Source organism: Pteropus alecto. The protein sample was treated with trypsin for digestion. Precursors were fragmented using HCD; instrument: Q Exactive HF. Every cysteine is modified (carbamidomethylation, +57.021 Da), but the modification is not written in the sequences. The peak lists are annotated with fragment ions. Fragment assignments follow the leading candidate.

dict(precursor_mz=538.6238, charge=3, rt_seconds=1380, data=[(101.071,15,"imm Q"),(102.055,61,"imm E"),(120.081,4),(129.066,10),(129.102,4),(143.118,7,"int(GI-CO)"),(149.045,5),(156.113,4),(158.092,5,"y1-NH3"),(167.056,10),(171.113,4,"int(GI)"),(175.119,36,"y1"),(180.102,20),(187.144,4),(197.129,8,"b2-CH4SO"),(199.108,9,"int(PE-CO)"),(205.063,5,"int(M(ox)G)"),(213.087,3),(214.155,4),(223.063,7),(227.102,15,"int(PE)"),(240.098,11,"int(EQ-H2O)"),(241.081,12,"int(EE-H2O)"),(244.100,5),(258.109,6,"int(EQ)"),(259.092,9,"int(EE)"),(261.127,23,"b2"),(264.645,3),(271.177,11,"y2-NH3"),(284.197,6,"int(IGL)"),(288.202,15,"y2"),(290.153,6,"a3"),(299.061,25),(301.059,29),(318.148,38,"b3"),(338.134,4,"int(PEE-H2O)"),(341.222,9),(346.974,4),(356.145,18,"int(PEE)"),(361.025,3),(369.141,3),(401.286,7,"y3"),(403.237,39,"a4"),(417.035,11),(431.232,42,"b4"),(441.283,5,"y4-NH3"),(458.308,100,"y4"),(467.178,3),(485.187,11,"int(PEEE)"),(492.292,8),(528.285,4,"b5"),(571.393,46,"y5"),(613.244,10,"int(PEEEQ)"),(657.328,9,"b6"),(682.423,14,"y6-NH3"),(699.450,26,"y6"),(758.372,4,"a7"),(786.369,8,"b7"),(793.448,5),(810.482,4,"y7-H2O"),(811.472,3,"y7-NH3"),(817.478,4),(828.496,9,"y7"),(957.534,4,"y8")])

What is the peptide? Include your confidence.
#1 IM(ox)GIPEEEQIGLLR	confident

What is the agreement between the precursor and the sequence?
From the calculated m/z, 538.6238, an error of +0.1 ppm follows.

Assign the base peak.
That peak, m/z 458.308, is y4: the last 4 residues (GLLR), charge 1+.

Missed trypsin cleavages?
No site was missed.